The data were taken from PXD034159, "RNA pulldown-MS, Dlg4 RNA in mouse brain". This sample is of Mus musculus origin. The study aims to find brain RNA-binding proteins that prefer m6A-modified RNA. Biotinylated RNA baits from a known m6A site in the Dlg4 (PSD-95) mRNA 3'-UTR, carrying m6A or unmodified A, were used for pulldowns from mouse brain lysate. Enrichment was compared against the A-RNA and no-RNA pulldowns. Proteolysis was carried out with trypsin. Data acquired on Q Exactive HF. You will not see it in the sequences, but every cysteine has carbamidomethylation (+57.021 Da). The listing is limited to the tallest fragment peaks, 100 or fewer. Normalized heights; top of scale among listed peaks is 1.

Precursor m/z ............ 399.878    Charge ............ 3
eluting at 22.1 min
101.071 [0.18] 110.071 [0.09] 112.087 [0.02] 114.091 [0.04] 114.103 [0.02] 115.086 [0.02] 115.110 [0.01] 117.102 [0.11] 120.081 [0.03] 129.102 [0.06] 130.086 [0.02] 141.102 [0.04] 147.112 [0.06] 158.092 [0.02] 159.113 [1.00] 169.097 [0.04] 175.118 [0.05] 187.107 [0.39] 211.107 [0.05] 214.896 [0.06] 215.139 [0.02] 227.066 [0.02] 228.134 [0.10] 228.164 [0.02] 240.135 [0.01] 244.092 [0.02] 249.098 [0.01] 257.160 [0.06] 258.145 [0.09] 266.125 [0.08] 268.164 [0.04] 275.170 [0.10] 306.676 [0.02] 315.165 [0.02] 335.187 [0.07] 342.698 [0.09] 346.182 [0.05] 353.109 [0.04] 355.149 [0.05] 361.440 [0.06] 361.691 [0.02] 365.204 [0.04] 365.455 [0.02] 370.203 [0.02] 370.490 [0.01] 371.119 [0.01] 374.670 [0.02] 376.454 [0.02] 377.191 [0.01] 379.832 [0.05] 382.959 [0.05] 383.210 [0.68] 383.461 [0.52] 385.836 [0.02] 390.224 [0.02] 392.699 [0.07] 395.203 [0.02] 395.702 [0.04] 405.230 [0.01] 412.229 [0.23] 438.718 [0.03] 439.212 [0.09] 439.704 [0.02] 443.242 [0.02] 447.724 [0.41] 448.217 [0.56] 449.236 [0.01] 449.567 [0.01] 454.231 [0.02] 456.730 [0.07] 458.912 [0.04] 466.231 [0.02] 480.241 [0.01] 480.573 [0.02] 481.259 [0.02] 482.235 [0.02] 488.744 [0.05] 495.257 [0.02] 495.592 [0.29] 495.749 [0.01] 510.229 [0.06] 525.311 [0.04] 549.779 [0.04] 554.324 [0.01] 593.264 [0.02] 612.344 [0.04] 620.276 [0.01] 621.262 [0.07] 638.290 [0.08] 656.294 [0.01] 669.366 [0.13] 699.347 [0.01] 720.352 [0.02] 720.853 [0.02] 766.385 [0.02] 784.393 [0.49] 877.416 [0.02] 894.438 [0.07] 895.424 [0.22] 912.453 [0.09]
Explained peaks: {"imm. Q": 101.071, "imm. H": 110.071, "y1-18": 129.102, "y1-17": 130.086, "y1": 147.112, "a2": 159.113, "b2-18": 169.097, "b2": 187.107, "int. VQ": 228.134, "int. QN(deam)": 244.092, "y2-18": 257.160, "y2-17": 258.145, "int. HQ": 266.125, "b3-18": 268.164, "y2": 275.170, "y5^2": 306.676, "int. SVQ": 315.165, "y6^2": 335.187, "y7^2": 392.699, "y3-17": 395.203, "y3": 412.229, "y8-18^2": 447.724, "y8-17^2": 448.217, "y8^2": 456.730, "y4": 525.311, "y10^2": 549.779, "y5": 612.344, "y6": 669.366, "y7-18": 766.385, "y7": 784.393, "y8-18": 894.438, "y8-17": 895.424, "y8": 912.453}
Candidate sequences:
  VSVQN(deam)GSIHQK (very high)
PTMs: deamidation on N5
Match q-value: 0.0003
From protein: YTH domain-containing family protein 3 (Ythdf3, Q8BYK6)
Position in protein: 17-27
Protein's organism: Mus musculus
Order taken from the database: none